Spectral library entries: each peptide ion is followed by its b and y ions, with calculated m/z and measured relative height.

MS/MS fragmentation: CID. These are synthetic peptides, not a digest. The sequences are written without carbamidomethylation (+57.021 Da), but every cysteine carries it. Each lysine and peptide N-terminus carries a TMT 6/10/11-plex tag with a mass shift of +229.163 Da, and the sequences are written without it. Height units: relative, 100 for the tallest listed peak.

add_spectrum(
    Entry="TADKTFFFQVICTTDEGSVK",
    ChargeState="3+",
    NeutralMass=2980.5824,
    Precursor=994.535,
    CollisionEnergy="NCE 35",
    mz_values=np.array([331.218,376.276,402.255,475.344,488.297,517.282,561.832,562.376,613.300,619.398,635.366,708.900,748.440,772.929,822.464,856.940,863.467,874.540,879.006,930.474,959.021,964.515,975.588,1009.545,1060.069,1065.562,1117.582,1122.656,1182.103,1210.614,1225.593,1233.161,1254.130,1269.724,1290.675,1303.664,1326.193,1338.677,1416.793,1437.746,1544.851,1565.804,1643.920,1712.873,1757.004,1859.941]),
    intensity_values=np.array([1,12,1,6,2,13,5,7,4,21,9,14,20,55,100,3,17,2,44,4,26,20,8,7,7,20,40,3,34,14,39,20,14,4,2,22,2,30,4,8,4,3,5,2,4,1]),
    ann=["b1","y1","b2","y2","b5^2+","b3","b6^2+","y3","y9^2+","y4","b7^2+","b8^2+","y5","b9^2+","b10^2+","y13^2+","y6","b4","b11^2+","y14^2+","b12^2+","y7","b5","b13^2+","b14^2+","y8","b15^2+","b6","b16^2+","b17^2+","y9","y17^2+","b18^2+","b7","y18^2+","b19^2+","y19^2+","y10","b8","y11","b9","y12","b10","y13","b11","y14"]
)

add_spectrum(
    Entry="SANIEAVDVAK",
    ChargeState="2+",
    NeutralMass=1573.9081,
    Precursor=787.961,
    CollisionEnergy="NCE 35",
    mz_values=np.array([317.202,376.276,388.239,447.313,502.282,546.381,615.366,661.408,744.409,760.477,815.446,831.514,914.514,960.556,1029.541,1073.640,1128.610,1187.683,1199.647,1258.720]),
    intensity_values=np.array([8,24,8,25,35,100,30,37,44,17,30,37,30,39,92,12,20,11,17,9]),
    ann=["b1","y1","b2","y2","b3","y3","b4","y4","b5","y5","b6","y6","b7","y7","b8","y8","b9","y9","b10","y10"]
)

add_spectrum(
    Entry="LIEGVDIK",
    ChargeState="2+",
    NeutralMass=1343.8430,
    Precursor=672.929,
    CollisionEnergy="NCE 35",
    mz_values=np.array([343.254,376.276,456.338,489.360,585.381,604.387,642.402,703.455,741.471,760.477,856.498,889.519,969.582,1002.603]),
    intensity_values=np.array([30,20,23,100,31,12,6,4,7,24,41,10,3,8]),
    ann=["b1","y1","b2","y2","b3","y3","b4","y4","b5","y5","b6","y6","b7","y7"]
)

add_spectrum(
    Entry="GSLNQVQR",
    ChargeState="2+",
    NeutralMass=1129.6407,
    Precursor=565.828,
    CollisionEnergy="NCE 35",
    mz_values=np.array([175.119,287.192,303.178,322.677,374.224,402.246,487.308,530.305,601.351,644.347,729.409,757.432,828.478,844.464,956.536]),
    intensity_values=np.array([23,10,7,1,27,6,37,9,38,18,100,15,80,16,65]),
    ann=["y1","b1","y2","y5^2+","b2","y3","b3","y4","b4","y5","b5","y6","b6","y7","b7"]
)

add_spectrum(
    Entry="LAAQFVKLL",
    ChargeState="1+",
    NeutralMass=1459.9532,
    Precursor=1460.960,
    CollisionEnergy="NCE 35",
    mz_values=np.array([485.328,602.444,613.387,701.512,760.456,848.581,859.524,976.639,1047.676,1118.714,1216.782,1329.866]),
    intensity_values=np.array([2,9,11,5,18,6,21,7,8,11,100,90]),
    ann=["b3","y3","b4","y4","b5","y5","b6","y6","y7","y8","b7","b8"]
)

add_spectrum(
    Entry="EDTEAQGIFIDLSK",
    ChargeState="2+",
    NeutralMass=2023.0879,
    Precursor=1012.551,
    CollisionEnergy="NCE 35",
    mz_values=np.array([359.213,376.276,463.308,474.240,575.287,576.392,660.890,691.419,704.330,775.367,804.503,903.426,951.571,960.447,1064.655,1073.531,1121.677,1220.600,1249.735,1320.772,1333.684,1448.711,1449.815,1550.863,1561.795,1648.827,1665.890]),
    intensity_values=np.array([12,21,22,52,16,100,1,39,54,33,27,54,80,63,12,60,60,33,17,36,26,69,44,34,10,9,8]),
    ann=["b1","y1","y2","b2","b3","y3","y10^2+","y4","b4","b5","y5","b6","y6","b7","y7","b8","y8","b9","y9","y10","b10","b11","y11","y12","b12","b13","y13"]
)

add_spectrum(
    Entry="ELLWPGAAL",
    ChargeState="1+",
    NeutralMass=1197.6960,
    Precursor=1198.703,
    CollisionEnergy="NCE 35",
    mz_values=np.array([359.213,428.250,472.297,585.381,614.330,727.414,771.460,868.513,925.534,996.572,1067.609]),
    intensity_values=np.array([6,2,23,64,5,11,100,3,7,27,27]),
    ann=["b1","y5","b2","b3","y6","y7","b4","b5","b6","b7","b8"]
)

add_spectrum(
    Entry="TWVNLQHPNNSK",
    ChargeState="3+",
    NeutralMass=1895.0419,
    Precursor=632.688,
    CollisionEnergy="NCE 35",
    mz_values=np.array([331.218,376.276,394.727,463.308,517.297,554.809,577.351,583.828,603.335,616.366,640.849,660.357,690.383,691.394,717.378,730.409,760.894,783.423,788.446,843.493,925.505,971.551,1108.610]),
    intensity_values=np.array([3,10,18,18,4,35,15,2,3,8,1,5,3,15,5,17,1,4,100,13,4,54,15]),
    ann=["b1","y1","y5^2+","y2","b2","b7^2+","y3","y8^2+","b8^2+","b3","y9^2+","b9^2+","y10^2+","y4","b10^2+","b4","b11^2+","y11^2+","y5","b5","y6","b6","b7"]
)

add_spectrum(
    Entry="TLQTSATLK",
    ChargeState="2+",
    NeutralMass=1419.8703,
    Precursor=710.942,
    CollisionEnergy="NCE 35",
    mz_values=np.array([331.218,376.276,444.302,489.360,545.837,572.361,590.407,661.445,673.408,748.477,760.440,831.477,849.524,932.525,977.583,1045.609,1090.667]),
    intensity_values=np.array([54,82,51,41,3,89,59,45,46,71,31,42,100,41,69,28,61]),
    ann=["b1","y1","b2","y2","y8^2+","b3","y3","y4","b4","y5","b5","b6","y6","b7","y7","b8","y8"]
)